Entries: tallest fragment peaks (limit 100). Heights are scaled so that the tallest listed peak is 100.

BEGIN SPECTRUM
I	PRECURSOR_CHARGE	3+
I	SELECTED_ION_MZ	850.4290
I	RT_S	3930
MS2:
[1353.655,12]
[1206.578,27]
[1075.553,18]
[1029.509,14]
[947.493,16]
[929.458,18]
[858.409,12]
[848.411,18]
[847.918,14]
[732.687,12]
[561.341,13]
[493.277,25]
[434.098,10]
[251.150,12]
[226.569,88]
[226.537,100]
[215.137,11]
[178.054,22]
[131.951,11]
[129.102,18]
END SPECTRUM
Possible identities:
- EIIHVTYPDKFMQEQETTIAR [probable, 90%]
Molecular formula: C113H177N29O36S
Explained intensity: 30%
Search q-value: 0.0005
Protein match: DUF3798 domain-containing protein (CBS1_05965, A0ABX5QSL4)
Residues: 52-72
Protein's organism: Fervidobacterium changbaicum
Peak labels: y10 at 1206.578 | b4 at 493.277 | y8-H2O at 929.458 | y9 at 1075.553 | y8 at 947.493 | y5 at 561.341 | y11 at 1353.655 | a2 at 215.137

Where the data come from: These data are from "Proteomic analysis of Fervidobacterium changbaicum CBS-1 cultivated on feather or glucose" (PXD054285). The specimen is from Fervidobacterium changbaicum. Experimental condition: strain: CBS-1; genome: CP026721. The proteins underwent trypsin digestion. MS instrument: Orbitrap Exploris 480.